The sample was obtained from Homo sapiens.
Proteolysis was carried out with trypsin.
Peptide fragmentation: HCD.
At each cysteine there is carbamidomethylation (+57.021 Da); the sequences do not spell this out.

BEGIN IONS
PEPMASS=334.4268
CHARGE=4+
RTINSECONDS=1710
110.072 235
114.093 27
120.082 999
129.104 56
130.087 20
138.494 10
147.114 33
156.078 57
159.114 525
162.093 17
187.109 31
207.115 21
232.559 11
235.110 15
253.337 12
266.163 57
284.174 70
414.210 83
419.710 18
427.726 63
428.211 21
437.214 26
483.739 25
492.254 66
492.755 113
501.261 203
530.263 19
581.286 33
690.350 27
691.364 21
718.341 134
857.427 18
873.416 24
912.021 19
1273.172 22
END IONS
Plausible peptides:
1. FSVFYRNHHK [99%]
Elemental formula: C63H87N19O14
Intensity explained: 75%
Cleavages seen: 5 of 9
Source protein: Phytanoyl-CoA hydroxylase-interacting protein (PHYHIP, Q92561)
Order taken from the database: F1-S2, Y5-H8
Matched peaks:
* 110.072 = imm H
* 120.082 = imm F
* 129.104 = y1-H2O+
* 130.087 = y1-NH3+
* 147.114 = y1+
* 159.114 = int. SV-CO
* 187.109 = int. SV
* 207.115 = a2+
* 235.110 = b2+
* 266.163 = y2-H2O+
* 284.174 = y2+
* 427.726 = y6++
* 501.261 = y7++
* 581.286 = int. FYRN